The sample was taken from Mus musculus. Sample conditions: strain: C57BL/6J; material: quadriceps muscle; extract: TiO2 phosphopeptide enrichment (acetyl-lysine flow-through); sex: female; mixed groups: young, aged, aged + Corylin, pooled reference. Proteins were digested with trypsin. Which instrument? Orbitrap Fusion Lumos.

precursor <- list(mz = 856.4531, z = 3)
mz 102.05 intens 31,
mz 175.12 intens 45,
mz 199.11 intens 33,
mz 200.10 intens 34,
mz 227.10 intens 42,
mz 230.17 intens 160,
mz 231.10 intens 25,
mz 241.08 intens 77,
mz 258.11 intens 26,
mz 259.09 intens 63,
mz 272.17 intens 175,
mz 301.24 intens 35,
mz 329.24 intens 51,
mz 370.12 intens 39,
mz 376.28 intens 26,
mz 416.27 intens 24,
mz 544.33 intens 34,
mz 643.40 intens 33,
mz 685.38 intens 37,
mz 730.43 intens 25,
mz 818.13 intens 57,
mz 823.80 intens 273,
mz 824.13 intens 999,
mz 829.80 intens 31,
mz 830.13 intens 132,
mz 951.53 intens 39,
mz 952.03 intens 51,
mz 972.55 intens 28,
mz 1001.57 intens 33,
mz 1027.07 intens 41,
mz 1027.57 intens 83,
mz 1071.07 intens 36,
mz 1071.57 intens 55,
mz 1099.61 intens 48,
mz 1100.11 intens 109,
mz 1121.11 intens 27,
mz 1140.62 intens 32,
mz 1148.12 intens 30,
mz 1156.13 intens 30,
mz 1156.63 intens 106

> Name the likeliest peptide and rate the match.
[TMT6plex]-VSQVSLESLEK[TMT6plex]ENVQS[Phospho]PR (near certain)

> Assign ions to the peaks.
175.12 is y1 | 272.17 is y2 | 329.24 is b1 | 416.27 is b2 | 544.33 is b3 | 643.40 is b4 | 730.43 is b5 | 972.55 is b7 | 951.53 is b13^2+ | 1071.07 is y17-98^2+ | 1099.61 is b16-98^2+ | 301.24 is a1 | 823.80 is precursor-98^3+ | 102.05 is imm(E) | 230.17 is tag ion | 952.03 is b13^2+ isotope | 1071.57 is y17-98^2+ isotope | 1100.11 is b16-98^2+ isotope

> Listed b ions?
b1, b2, b3, b4, b5, b7 and b13.

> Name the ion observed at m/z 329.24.
That peak, m/z 329.24, is b1: the first residue (V), charge 1+.

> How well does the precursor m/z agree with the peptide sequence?
Since the calculated m/z is 856.4543, the error works out to -1.4 ppm.

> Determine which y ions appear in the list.
y1 and y2.